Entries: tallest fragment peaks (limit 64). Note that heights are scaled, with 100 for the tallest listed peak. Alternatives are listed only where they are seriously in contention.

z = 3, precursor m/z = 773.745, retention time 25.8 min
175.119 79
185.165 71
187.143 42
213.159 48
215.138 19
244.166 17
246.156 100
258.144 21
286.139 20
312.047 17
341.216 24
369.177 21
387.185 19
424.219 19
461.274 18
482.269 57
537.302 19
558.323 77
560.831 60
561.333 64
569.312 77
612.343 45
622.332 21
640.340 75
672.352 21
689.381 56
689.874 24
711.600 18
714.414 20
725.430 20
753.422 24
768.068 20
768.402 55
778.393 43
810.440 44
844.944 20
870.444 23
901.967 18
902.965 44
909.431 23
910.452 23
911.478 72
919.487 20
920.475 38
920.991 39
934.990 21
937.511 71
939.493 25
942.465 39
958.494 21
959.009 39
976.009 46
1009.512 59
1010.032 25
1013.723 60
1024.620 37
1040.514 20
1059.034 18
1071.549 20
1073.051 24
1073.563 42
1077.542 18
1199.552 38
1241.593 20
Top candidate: (fo)-GSITINGRDQEVYFARPVLR (prob. 0.20); or GSIT(fo)INGRDQEVYFARPVLR (prob. 0.05)
The site of the modification is ambiguous.
Fragment ions (best match):
175.119 79 y1
185.165 71 unknown
187.143 42 unknown
213.159 48 unknown
215.138 19 unknown
244.166 17 unknown
246.156 100 unknown
258.144 21 a3
286.139 20 b3
312.047 17 unknown
341.216 24 unknown
369.177 21 b4-H2O
387.185 19 b4
424.219 19 unknown
461.274 18 unknown
482.269 57 unknown
537.302 19 unknown
558.323 77 unknown
560.831 60 y9 2+
561.333 64 y9 2+ 13C
569.312 77 unknown
612.343 45 unknown
622.332 21 unknown
640.340 75 unknown
672.352 21 unknown
689.381 56 y11 2+
689.874 24 unknown
711.600 18 unknown
714.414 20 unknown
725.430 20 unknown
753.422 24 unknown
768.068 20 precursor-NH3 3+
768.402 55 unknown
778.393 43 unknown
810.440 44 unknown
844.944 20 y14-NH3 2+
870.444 23 unknown
901.967 18 y15-NH3 2+
902.965 44 unknown
909.431 23 b16-H2O 2+
910.452 23 unknown
911.478 72 unknown
919.487 20 unknown
920.475 38 unknown
920.991 39 unknown
934.990 21 unknown
937.511 71 unknown
939.493 25 unknown
942.465 39 b9
958.494 21 y16-NH3 2+
959.009 39 unknown
976.009 46 unknown
1009.512 59 unknown
1010.032 25 unknown
1013.723 60 unknown
1024.620 37 unknown
1040.514 20 unknown
1059.034 18 unknown
1071.549 20 unknown
1073.051 24 b19 2+
1073.563 42 unknown
1077.542 18 unknown
1199.552 38 b11
1241.593 20 unknown

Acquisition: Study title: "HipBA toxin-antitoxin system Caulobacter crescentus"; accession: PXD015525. Origin (species): Caulobacter vibrioides NA1000. The sample: strain: NA1000; material: cells; genotype: wild type; time: exponential phase; medium: PYE; extract: SCX fraction, IMAC phosphopeptide enrichment. Proteolysis: trypsin. Fragmentation was carried out by HCD, with Q Exactive as the instrument.